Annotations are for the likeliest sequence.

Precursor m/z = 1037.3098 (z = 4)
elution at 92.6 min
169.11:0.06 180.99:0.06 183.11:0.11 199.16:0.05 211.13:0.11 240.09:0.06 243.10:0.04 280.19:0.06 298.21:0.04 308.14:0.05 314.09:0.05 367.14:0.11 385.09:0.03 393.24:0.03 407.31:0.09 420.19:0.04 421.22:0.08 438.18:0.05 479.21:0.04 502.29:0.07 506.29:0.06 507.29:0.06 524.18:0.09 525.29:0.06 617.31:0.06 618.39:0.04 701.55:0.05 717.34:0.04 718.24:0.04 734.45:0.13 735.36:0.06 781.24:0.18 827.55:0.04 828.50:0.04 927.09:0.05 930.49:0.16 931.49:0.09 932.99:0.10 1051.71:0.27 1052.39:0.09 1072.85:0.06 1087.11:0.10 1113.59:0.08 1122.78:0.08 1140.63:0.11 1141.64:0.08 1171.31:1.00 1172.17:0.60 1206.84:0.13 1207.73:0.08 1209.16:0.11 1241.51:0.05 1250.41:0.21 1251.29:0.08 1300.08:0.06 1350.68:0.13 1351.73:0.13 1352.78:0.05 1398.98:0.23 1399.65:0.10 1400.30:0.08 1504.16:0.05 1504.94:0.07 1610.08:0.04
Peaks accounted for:
y4: 502.29
y19(2+): 1051.71
y20(2+) +A: 1087.11
y22(2+) +PA: 1171.31
y22(3+): 781.24
y23(2+) +A: 1206.84
y24(2+) +S: 1250.41
y27(2+) +PTV: 1398.98
y27(3+): 932.99
b2 +QN: 243.10
b3 +A: 314.09
b5 +PI: 524.18
b7 +PL: 734.45
b9 +PV: 930.49
b11 +PL: 1140.63
b13 +PL: 1350.68
b4-H2O: 393.24
b5-H2O: 506.29
b5-NH3: 507.29
b7-NH3: 717.34
b7 M+1: 735.36
b9 M+1: 931.49
b11 M+1: 1141.64
b13 M+1: 1351.73
Peptide: QNAPIPLPVPLPLPTVSAPAAPTSELSTTTAPKEEKPEEK
Probability: 0.90
Modifications: none
Elemental formula: C186H305N45O61
Calculated mass: 4145.2148 Da
Mass error: -1.1 ppm
Cleavages seen: 13 of 39
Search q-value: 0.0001
Source protein: UV excision repair protein RAD23 (rad23b.S, Q7ZT10)
Protein positions: 114-153
Measured neutral mass: 4145.210 Da

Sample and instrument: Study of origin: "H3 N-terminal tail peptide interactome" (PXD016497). Organism: Xenopus laevis. Sample conditions: material: egg extract; extract: biotinylated H3.3 N-terminal tail peptide pull-down, streptavidin beads. enzyme=trypsin. Setup: Orbitrap Fusion, HCD. The fragment scans are low resolution (about ±0.5 m/z).